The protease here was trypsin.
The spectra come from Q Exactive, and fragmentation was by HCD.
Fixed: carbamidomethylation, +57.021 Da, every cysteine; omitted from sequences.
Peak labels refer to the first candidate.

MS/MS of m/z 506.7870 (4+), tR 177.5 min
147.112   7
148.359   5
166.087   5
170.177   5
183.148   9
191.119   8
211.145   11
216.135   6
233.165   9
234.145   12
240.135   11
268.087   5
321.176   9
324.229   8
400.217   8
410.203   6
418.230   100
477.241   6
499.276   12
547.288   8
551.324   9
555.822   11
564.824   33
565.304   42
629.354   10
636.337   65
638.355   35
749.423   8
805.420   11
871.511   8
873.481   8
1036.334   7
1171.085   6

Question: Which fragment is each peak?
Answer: y1 at 147.112 | y2 at 234.145 | y3 at 321.176 | y4 at 418.230 | y5 at 565.304 | y6 at 636.337 | y7 at 749.423 | b7 at 805.420 | b10++ at 564.824 | b11++ at 638.355 | y2-H2O at 216.135 | y4-H2O at 400.217 | y5-H2O at 547.288 | b2-H2O at 240.135 | b9-H2O++ at 499.276 | b10-H2O++ at 555.822 | b11-H2O++ at 629.354 | int(IP-CO) at 183.148 | int(IP) at 211.145 | int(IPL) at 324.229

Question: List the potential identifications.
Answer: EKAPEHIPLLFIAFPSSK (99%)

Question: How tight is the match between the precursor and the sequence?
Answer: A theoretical m/z of 506.7858 puts the error at +2.3 ppm.